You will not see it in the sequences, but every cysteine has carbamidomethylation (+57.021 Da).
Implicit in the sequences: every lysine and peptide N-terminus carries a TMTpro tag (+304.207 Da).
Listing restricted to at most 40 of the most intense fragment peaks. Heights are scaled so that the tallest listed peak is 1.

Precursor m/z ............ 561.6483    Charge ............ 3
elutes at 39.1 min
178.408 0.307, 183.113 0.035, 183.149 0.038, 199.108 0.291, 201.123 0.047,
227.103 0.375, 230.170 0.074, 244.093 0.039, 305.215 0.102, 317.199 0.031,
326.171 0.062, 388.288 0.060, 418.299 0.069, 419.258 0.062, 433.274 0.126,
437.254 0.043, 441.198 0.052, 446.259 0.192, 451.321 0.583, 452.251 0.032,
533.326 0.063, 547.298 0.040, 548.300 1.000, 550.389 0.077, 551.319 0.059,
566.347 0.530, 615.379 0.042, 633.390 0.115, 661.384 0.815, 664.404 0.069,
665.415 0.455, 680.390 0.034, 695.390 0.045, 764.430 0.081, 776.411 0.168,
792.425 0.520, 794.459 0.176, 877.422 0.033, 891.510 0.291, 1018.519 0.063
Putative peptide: QDIMPEVDK
Chance of being right: 0.99
Calculated mass: 1681.9206 Da; Cleavages seen: 8 of 8; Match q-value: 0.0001; Protein: Nuclear receptor coactivator 7 (NCOA7, Q8NI08); Protein's organism: Homo sapiens; Precursor neutral mass: 1681.923 Da
Matched peaks:
178.408 0.307 = unassigned, 183.113 0.035 = unassigned, 183.149 0.038 = unassigned, 199.108 0.291 = PE-CO internal, 201.123 0.047 = unassigned,
227.103 0.375 = PE internal, 230.170 0.074 = unassigned, 244.093 0.039 = unassigned, 305.215 0.102 = intact tag, 317.199 0.031 = unassigned,
326.171 0.062 = PEV internal, 388.288 0.060 = unassigned, 418.299 0.069 = unassigned, 419.258 0.062 = unassigned, 433.274 0.126 = b1,
437.254 0.043 = y5-H2O++, 441.198 0.052 = PEVD internal, 446.259 0.192 = y5++, 451.321 0.583 = y1, 452.251 0.032 = unassigned,
533.326 0.063 = unassigned, 547.298 0.040 = unassigned, 548.300 1.000 = b2, 550.389 0.077 = unassigned, 551.319 0.059 = unassigned,
566.347 0.530 = y2, 615.379 0.042 = unassigned, 633.390 0.115 = a3, 661.384 0.815 = b3, 664.404 0.069 = unassigned,
665.415 0.455 = y3, 680.390 0.034 = unassigned, 695.390 0.045 = unassigned, 764.430 0.081 = a4, 776.411 0.168 = unassigned,
792.425 0.520 = b4, 794.459 0.176 = y4, 877.422 0.033 = unassigned, 891.510 0.291 = y5, 1018.519 0.063 = b6

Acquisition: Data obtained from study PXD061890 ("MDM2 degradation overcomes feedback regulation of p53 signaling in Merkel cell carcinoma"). Source species: Homo sapiens. Digestion enzyme: trypsin. Peptides were fragmented with HCD and the spectra were recorded on Orbitrap Fusion Lumos.